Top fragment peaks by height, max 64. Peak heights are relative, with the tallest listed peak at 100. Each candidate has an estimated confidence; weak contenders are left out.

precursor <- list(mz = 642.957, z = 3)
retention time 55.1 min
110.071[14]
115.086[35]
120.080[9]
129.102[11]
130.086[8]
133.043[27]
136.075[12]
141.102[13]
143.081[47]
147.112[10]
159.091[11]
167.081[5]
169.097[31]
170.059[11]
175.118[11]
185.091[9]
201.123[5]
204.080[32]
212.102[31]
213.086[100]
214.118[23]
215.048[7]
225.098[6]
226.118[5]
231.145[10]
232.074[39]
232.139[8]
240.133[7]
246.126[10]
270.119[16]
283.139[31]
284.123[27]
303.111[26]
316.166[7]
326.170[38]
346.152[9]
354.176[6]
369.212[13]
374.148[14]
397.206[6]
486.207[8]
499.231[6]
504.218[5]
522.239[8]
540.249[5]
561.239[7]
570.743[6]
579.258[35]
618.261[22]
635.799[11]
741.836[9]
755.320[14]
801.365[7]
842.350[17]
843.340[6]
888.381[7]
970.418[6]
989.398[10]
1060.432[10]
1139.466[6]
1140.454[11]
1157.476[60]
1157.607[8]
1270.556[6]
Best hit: AAAC[Carbamidomethyl]APDLPAFSHGGFSHN, probability 99%
Mods: carbamidomethylation on C4
Elemental formula: C84H119N25O26S
Explained intensity: 42%
Cleavages seen: 12 of 18
Protein's organism: Homo sapiens
Measured neutral mass: 1925.849 Da
Explained peaks:
270.119,y2
504.218,y4
561.239,y5
618.261,y6
755.320,y7
842.350,y8
579.258,y11(2+)
635.799,y12(2+)
741.836,y14(2+)
143.081,b2
214.118,b3
374.148,b4
486.207,y4-H2O
570.743,y11-NH3(2+)
115.086,a2
346.152,a4
284.123,internal APD
303.111,internal AAC[Carbamidomethyl]
316.166,internal PAF
326.170,internal PDL
397.206,internal APDL
110.071,imm H
120.080,imm F
133.043,imm C(cam)

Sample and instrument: Sample organism: Homo sapiens. Sample details: clinical group: histologically normal; time: adult; material: ovary; extract: basic reversed-phase peptide fractionation; method: basic reversed-phase fractionation, LTQ Orbitrap Elite; fraction: 14. Fragmentation was done with HCD.